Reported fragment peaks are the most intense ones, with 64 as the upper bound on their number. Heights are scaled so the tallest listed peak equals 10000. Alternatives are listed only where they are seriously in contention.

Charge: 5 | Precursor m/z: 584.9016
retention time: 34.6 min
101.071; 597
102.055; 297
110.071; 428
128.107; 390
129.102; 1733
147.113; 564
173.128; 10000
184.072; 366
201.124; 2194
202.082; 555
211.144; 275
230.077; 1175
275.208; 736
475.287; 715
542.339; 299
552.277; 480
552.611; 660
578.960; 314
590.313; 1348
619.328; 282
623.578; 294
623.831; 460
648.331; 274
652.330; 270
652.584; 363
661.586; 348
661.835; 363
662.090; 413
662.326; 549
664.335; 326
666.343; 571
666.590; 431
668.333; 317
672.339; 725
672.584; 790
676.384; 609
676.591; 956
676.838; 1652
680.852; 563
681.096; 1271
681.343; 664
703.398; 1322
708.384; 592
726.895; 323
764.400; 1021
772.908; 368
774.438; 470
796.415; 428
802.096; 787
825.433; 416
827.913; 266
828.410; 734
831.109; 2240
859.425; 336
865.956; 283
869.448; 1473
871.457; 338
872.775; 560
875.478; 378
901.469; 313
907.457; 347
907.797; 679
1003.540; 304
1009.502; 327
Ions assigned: 147.113: y1+ | 275.208: y2+ | 475.287: y4+ | 590.313: y5+ | 703.398: y6+ | 774.438: y7+ | 875.478: y8+ | 1003.540: y9+ | 708.384: y12++ | 772.908: y13++ | 865.956: y15++ | 901.469: y16++ | 764.400: y20+++ | 802.096: y21+++ | 831.109: y22+++ | 869.448: y23+++ | 907.457: y24+++ | 201.124: b2+ | 129.102: y1-H2O+ | 173.128: a2+ | 202.082: int ND-CO | 230.077: int ND | 101.071: immonium Q | 102.055: immonium E | 110.071: immonium H | 907.797: y24+++ 13C
Suggested sequence: TVNDSLARFDASVEHFKQTALDAEKK
Probability correct: 0.99
Precursor error: -0.4 ppm | Order not shown by the fragments: T1-V2, A7-D10, S12-V13, H15-K17, A23-E24

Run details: Species of origin: Akkermansia muciniphila ATCC BAA-835. Sample conditions: strain: MucT (ATCC BAA-835); material: cells; medium: basal medium; treatment: vehicle control; time: 21 h. enzyme=trypsin. The measurements used Orbitrap Exploris 480 as the mass spectrometer and HCD for fragmentation.